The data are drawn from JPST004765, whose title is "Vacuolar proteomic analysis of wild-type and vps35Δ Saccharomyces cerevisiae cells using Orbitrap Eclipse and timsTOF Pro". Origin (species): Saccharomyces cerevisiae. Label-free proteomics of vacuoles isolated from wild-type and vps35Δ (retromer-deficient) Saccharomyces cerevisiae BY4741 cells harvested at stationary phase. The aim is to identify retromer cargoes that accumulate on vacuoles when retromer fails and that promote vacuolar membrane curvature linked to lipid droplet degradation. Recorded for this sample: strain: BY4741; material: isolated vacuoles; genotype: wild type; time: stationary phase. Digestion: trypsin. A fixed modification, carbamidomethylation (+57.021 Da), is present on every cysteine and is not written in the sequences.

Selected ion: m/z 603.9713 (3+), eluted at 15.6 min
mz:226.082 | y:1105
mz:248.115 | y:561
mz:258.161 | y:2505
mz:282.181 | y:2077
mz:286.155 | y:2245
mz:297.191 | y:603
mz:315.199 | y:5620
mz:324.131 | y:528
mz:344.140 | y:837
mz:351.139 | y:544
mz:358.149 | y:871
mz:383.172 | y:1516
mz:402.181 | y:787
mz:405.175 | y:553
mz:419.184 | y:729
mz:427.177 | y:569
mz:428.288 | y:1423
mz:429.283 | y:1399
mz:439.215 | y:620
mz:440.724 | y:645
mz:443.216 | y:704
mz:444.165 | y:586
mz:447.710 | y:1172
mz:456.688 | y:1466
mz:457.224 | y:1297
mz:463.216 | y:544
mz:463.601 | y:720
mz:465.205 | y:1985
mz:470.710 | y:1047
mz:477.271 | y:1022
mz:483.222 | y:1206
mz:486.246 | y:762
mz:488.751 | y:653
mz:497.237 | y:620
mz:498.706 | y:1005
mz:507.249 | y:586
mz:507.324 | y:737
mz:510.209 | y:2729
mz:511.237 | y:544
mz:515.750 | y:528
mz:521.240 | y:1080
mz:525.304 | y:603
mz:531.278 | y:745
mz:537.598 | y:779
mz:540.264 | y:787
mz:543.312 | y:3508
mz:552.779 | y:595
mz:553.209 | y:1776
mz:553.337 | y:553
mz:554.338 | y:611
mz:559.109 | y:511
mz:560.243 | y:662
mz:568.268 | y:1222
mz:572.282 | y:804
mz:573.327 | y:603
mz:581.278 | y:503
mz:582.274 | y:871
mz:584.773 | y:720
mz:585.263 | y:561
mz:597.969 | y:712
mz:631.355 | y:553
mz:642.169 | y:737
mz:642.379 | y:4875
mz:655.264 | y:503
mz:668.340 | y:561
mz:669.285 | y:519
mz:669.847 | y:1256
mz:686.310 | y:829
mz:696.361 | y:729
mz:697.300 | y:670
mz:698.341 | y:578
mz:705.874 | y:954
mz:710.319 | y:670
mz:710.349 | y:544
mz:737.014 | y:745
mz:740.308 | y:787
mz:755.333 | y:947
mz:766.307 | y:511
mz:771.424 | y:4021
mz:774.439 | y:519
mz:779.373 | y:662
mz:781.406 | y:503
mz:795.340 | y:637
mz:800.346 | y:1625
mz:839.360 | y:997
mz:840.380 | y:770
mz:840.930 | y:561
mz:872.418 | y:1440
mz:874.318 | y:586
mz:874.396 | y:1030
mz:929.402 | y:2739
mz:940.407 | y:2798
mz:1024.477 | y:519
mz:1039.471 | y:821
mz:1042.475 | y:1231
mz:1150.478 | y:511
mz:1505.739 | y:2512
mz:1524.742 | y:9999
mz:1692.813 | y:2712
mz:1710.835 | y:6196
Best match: VWDAHTETVEVDIPAK (0.99)
Theoretical neutral mass: 1808.8945 Da | Error: -1.3 ppm | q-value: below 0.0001 | Species: Saccharomyces cerevisiae | Observed mass: 1808.892 Da | Stretches of unproven order: D3-A4, H5-T6, P14-K16
What each peak is: 315.20 y3+, 428.29 y4+, 543.31 y5+, 642.38 y6+, 771.42 y7+, 669.85 y12++, 1524.74 y14+, 1710.84 y15+, 286.16 b2+, 710.32 b6+, 839.36 b7+, 940.41 b8+, 470.71 b8++, 1039.47 b9+, 584.77 b10++, 297.19 y3-H2O+, 525.30 y5-H2O+, 477.27 y9-H2O++, 696.36 y13-H2O++, 1692.81 y15-H2O+, 383.17 b3-H2O+, 511.24 b9-H2O++, 258.16 a2+, 597.97 precursor-H2O+++, 282.18 internal IPA, 324.13 internal DAH, 443.22 internal VEVD, 457.22 internal EVDI, 510.21 internal WDAH